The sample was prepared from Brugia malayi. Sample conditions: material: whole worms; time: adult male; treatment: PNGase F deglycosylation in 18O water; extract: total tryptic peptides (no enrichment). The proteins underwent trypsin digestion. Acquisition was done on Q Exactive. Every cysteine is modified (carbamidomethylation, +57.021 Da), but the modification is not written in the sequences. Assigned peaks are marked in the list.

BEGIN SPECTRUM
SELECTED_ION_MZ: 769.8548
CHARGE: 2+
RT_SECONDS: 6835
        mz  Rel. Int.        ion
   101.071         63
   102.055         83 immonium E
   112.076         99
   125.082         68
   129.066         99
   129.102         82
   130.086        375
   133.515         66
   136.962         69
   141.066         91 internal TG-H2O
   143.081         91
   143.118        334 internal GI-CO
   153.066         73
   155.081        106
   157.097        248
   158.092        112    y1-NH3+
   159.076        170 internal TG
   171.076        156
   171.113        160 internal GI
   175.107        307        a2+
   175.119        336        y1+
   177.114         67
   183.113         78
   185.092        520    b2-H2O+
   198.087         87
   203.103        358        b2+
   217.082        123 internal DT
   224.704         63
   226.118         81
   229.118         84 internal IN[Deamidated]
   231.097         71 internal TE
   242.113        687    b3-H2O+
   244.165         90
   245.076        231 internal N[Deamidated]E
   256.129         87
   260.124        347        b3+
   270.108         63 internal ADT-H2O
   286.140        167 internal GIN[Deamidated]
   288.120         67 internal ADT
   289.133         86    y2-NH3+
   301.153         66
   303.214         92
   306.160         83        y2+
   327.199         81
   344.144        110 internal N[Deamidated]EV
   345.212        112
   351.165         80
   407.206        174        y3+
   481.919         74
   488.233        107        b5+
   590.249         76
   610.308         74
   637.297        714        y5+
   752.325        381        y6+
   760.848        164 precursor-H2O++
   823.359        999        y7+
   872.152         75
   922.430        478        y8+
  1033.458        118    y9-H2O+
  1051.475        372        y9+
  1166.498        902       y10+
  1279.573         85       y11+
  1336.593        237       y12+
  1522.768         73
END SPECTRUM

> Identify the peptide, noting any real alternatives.
TTGIN[Deamidated]EVADTETMR [confident, 99%]

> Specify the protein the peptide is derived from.
Bm3908 (Bm3908, A0A0H5SA23), residues 429 to 442; it is shared, with other genes numbering 1.

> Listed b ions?
b2, b3 and b5.